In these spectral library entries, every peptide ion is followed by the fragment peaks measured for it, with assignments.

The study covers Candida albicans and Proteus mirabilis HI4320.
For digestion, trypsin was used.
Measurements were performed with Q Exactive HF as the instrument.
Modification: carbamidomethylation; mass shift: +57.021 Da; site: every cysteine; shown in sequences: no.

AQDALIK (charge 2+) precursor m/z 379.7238
1. (120.08 0.305)
2. (127.05 0.272)
3. (129.10 0.761) = y1-H2O
4. (130.09 0.758) = y1-NH3
5. (136.06 0.153)
6. (136.07 0.118)
7. (147.11 1.000) = y1
8. (152.06 0.125)
9. (155.08 0.108)
10. (157.13 0.098) = int(AL-CO)
11. (158.09 0.144)
12. (159.08 0.129) = int(DA-CO)
13. (166.05 0.384)
14. (170.09 0.092)
15. (171.15 0.104)
16. (175.12 0.448)
17. (183.08 0.349) = b2-NH3
18. (185.13 0.096) = int(AL)
19. (185.16 0.123)
20. (187.07 0.428) = int(DA)
21. (199.18 0.093)
22. (200.10 0.267) = b2
23. (242.19 0.112) = y2-H2O
24. (246.18 0.217)
25. (255.13 0.097)
26. (260.20 0.652) = y2
27. (272.16 0.101)
28. (297.12 0.099) = b3-H2O
29. (298.10 0.143) = b3-NH3
30. (300.16 0.634) = int(DAL)
31. (315.13 0.222) = b3
32. (352.11 0.127)
33. (373.28 0.151) = y3
34. (383.19 0.242)
35. (411.19 0.222)
36. (444.32 0.173) = y4
37. (514.30 0.199)
38. (559.34 0.298) = y5
39. (560.33 0.197)
40. (670.38 0.228) = y6-NH3
How sure: confident

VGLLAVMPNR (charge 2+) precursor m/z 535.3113
1. (120.08 1.000)
2. (129.10 0.105) = a2
3. (136.08 0.154)
4. (143.12 0.153)
5. (157.13 0.311)
6. (158.09 0.096) = y1-NH3
7. (159.11 0.103)
8. (162.09 0.153)
9. (171.11 0.110)
10. (175.12 0.475) = y1
11. (183.15 0.249)
12. (185.13 0.182)
13. (199.18 0.133)
14. (207.11 0.218)
15. (211.14 0.126)
16. (212.10 0.107)
17. (216.57 0.150)
18. (225.16 0.138)
19. (227.18 0.101)
20. (235.11 0.113)
21. (270.18 0.253) = b3
22. (271.18 0.094)
23. (272.14 0.167) = y2-NH3
24. (284.20 0.163) = int(GLL)
25. (355.23 0.096) = int(GLLA)
26. (369.19 0.351) = y3-NH3
27. (386.22 0.241) = y3
28. (458.31 0.320)
29. (517.26 0.279) = y4
30. (533.29 0.304)
31. (573.34 0.245)
32. (616.33 0.396) = y5
33. (648.31 0.113)
34. (686.42 0.233)
35. (687.36 0.644) = y6
36. (735.35 0.277)
37. (757.45 0.314)
38. (800.44 0.228) = y7
39. (868.50 0.119)
40. (921.44 0.126)
How sure: confident